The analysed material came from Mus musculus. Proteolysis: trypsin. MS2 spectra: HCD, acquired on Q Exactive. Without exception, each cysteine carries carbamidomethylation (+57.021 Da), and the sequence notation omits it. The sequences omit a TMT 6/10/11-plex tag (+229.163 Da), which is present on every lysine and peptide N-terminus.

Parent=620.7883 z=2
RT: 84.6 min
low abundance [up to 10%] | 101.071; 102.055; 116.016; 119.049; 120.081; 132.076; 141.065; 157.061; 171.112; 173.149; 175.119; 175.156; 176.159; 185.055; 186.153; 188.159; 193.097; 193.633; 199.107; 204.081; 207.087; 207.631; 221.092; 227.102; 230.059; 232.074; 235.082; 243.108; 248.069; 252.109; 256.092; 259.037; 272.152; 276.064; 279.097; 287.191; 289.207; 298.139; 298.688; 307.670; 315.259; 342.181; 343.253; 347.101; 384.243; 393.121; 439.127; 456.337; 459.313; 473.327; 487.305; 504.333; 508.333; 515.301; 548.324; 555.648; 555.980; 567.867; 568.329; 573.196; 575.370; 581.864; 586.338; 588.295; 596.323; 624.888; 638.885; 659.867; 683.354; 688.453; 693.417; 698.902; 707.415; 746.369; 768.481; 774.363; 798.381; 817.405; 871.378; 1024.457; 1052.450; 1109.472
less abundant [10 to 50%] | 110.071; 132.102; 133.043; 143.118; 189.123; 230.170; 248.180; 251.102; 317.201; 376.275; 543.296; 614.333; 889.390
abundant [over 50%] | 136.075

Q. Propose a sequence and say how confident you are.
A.
#1 SPEACDYGL - 99%

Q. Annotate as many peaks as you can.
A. imm E = 102.055; y1 = 132.102; imm C(cam) = 133.043; imm Y = 136.075; y2-18 = 171.112; y2 = 189.123; internal-YG-28 = 193.097; internal-PE-28 = 199.107; internal-AC-28 = 204.081; internal-YG = 221.092; internal-PE = 227.102; tag ion = 230.170; internal-AC = 232.074; internal-CD-28 = 248.069; internal-DY-28 = 251.102; internal-CD = 276.064; internal-DY = 279.097; a1 = 289.207; internal-PEA = 298.139; b1 = 317.201; internal-ACD = 347.101; internal-CDY = 439.127; a3 = 515.301; b3 = 543.296; internal-PEACD = 573.196; a4 = 586.338; b4-18 = 596.323; b4 = 614.333; a5 = 746.369; b5 = 774.363; b6-18 = 871.378; b6 = 889.390; a7 = 1024.457; b7 = 1052.450; b8 = 1109.472